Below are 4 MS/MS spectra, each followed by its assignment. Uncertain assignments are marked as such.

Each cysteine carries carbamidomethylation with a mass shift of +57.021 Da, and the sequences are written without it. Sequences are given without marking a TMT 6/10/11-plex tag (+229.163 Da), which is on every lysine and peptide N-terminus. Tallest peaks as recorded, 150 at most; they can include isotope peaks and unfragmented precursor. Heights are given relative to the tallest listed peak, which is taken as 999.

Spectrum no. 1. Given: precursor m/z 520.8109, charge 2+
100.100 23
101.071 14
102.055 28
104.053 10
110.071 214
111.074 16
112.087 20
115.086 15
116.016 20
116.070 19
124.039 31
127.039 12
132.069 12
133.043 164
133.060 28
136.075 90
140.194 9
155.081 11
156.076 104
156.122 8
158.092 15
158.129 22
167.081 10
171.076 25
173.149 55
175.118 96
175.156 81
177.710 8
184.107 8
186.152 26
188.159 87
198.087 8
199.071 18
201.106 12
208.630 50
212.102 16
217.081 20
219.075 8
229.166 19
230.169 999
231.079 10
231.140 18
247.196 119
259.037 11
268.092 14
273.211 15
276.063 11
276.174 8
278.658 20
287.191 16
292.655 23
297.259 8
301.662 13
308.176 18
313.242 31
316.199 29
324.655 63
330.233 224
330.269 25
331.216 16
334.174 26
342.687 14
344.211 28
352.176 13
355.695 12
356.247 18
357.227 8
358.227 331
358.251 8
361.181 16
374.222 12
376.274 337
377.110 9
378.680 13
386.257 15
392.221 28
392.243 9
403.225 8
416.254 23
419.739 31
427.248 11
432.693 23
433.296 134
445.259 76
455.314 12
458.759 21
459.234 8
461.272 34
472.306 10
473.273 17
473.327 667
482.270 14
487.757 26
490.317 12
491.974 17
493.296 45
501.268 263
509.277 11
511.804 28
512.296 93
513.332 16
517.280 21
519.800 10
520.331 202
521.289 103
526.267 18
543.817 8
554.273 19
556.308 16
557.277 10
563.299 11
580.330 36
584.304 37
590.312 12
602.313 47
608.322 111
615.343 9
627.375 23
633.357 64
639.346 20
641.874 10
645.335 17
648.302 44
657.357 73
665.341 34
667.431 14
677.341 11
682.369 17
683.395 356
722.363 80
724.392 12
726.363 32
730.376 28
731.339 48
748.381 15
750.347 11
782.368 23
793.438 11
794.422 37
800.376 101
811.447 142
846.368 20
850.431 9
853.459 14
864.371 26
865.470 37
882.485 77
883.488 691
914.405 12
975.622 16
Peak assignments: nothing assigned
Proposed peptide: unassigned
Neutral mass: 1039.607 Da

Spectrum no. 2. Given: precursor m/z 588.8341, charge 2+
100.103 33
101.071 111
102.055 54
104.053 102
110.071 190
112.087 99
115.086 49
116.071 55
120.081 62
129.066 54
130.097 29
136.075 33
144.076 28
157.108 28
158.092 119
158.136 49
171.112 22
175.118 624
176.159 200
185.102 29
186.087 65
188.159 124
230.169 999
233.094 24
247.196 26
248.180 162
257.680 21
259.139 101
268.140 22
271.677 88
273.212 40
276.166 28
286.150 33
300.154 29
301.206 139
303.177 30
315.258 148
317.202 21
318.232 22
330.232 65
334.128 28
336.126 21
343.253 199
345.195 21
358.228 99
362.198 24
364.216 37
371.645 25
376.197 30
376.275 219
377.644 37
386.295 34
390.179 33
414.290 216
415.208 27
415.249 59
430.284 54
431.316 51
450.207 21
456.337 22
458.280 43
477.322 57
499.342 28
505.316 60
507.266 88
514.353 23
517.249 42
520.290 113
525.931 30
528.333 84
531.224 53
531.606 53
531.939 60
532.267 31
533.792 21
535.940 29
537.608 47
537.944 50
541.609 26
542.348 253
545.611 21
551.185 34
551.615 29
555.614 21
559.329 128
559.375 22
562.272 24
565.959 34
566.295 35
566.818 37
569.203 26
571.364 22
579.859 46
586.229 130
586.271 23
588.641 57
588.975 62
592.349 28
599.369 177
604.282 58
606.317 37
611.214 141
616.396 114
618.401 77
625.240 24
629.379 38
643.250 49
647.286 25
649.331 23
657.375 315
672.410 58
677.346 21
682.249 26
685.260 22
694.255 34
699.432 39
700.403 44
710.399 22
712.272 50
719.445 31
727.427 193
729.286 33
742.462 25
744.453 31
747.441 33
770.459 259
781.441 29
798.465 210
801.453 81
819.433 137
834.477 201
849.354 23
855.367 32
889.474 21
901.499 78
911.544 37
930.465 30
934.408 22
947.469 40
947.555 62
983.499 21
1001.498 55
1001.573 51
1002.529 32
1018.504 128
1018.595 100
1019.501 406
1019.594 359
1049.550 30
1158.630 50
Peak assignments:
ion	m/z
tag ion	230.169
y1	175.118
b4	657.375
b5	770.459
y7	819.433
y1-NH3	158.092
y4	520.290
Imm-Q	101.071
Imm-M	104.053
y2-NH3	259.139
Imm-R-NH3	112.087
b1	358.228
b3	528.333
b6	901.499
a1	330.232
b2	415.249
Imm-E	102.055
a4	629.379
y3-NH3	390.179
internal-GIE	300.154
y1-H2O	157.108
y2	276.166
a5	742.462
y5	649.331
Proposed peptide: QGIELMTR
How sure: probable
Other possibilities: none
Formula: C47[13C]4H90N13[15N]O15S | Mass error: +0.1 ppm | Source protein: Protein kinase domain-containing protein (NEMVEDRAFT_v1g82599, A7RIM4) | Location: 564-571 | Neutral mass: 1175.654 Da

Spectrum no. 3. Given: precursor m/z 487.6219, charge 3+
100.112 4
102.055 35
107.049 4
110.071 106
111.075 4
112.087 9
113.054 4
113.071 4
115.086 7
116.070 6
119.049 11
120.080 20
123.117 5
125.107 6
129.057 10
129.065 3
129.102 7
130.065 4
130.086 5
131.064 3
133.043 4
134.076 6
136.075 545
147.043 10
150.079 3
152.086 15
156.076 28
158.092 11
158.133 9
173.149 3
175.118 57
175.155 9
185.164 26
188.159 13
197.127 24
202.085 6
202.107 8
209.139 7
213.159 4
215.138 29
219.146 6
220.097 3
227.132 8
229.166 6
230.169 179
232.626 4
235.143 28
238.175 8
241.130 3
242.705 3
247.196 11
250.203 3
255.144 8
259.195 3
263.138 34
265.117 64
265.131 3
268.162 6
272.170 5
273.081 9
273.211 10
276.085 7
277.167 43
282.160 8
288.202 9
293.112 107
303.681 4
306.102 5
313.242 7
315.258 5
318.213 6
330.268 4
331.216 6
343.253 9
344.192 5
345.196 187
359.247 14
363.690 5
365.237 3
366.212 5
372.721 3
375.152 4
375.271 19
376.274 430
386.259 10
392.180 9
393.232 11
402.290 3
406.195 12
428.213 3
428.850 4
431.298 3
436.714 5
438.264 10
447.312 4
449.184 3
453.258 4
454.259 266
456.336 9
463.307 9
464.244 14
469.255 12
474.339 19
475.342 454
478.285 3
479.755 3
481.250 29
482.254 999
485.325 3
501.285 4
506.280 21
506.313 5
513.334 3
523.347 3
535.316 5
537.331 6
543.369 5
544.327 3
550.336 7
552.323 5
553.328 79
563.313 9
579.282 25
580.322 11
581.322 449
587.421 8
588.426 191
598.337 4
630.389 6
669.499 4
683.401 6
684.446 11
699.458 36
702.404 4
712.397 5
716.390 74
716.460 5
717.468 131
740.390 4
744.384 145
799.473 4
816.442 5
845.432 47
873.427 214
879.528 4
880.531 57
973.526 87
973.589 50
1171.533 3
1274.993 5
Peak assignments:
ion	m/z
b2	482.254
Imm-Y	136.075
y2	475.342
b3	581.322
y1	376.274
a2	454.259
b5	873.427
y3	588.426
b1	345.196
tag ion	230.169
b4	744.384
y4	717.468
internal-YE	293.112
Imm-H	110.071
a3	553.328
a4	716.390
internal-YE-CO	265.117
y5	880.531
a5	845.432
y4-H2O	699.458
Imm-E	102.055
internal-VY	263.138
internal-VY-CO	235.143
internal-IV-CO	185.164
b2-H2O	464.244
y1-NH3	359.247
internal-YEI	406.195
b3-H2O	563.313
internal-VYE	392.180
y2^2	238.175
b3-H2O^2	282.160
b4-H2O^2	363.690
Imm-H+i	111.075
internal-IV	213.159
b2-H2O^2	232.626
b5-H2O^2	428.213
Proposed peptide: DHVYEIVK
How sure: secure
Other possibilities: none
Formula: C62[13C]8H111N13[15N]2O18 | Mass error: -0.1 ppm | Source protein: Band 7 domain-containing protein (NEMVEDRAFT_v1g140391, A7T0H4) | Location: 97-104 | Neutral mass: 1459.844 Da

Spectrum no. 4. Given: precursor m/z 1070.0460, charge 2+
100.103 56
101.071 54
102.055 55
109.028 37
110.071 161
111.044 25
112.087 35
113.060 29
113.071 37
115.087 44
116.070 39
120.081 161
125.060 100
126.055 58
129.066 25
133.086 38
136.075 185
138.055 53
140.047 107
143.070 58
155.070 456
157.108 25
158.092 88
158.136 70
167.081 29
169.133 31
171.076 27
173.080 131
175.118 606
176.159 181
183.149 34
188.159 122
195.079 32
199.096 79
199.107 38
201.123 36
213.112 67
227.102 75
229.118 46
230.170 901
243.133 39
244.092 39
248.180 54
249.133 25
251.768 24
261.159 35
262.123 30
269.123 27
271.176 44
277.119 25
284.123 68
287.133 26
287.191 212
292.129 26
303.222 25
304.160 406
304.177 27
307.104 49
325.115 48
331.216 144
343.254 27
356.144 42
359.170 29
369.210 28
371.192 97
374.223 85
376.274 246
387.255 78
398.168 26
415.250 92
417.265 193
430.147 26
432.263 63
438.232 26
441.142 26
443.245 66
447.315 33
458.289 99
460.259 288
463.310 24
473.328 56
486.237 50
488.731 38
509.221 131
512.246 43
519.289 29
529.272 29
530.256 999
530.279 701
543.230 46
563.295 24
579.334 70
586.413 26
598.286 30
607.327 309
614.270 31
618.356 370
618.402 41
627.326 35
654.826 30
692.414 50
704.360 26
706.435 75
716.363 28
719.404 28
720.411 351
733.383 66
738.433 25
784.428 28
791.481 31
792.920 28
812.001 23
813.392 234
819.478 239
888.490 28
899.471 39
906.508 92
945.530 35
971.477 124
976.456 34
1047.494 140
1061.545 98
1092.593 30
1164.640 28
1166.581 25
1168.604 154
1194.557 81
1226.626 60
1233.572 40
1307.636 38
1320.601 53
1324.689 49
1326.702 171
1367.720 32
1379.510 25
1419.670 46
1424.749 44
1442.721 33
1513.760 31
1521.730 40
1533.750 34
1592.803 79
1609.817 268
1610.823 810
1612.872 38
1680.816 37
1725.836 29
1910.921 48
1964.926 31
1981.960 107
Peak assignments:
ion	m/z
y4	530.256
tag ion	230.170
y1	175.118
y2	304.160
b4	720.411
b3	607.327
b2	460.259
b13	1609.817
b5	819.478
Imm-F	120.081
b8	1168.604
b1	331.216
y9	971.477
internal-DGVV	371.192
b6	906.508
y1-NH3	158.092
a3	579.334
internal-ADP	284.123
a2	432.263
Imm-E	102.055
y12	1320.601
a4	692.414
y9^2	486.237
b10	1324.689
y13	1419.670
y4-H2O	512.246
internal-PEE	356.144
y11	1233.572
Imm-R-NH3	112.087
a5	791.481
y2-NH3	287.133
a1	303.222
y1-H2O	157.108
Proposed peptide: TEFLVSFDGVVADPEER
How sure: secure
Other possibilities: none
Formula: C93[13C]4H148N21[15N]O32 | Mass error: +1.9 ppm | Source protein: Spastin (v1g144095, A7T395) | Location: 445-461 | Neutral mass: 2138.077 Da

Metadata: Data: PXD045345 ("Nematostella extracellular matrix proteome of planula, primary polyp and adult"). The material is from Nematostella vectensis. The enzyme used for digestion was trypsin. The mass spectrometer was Q Exactive.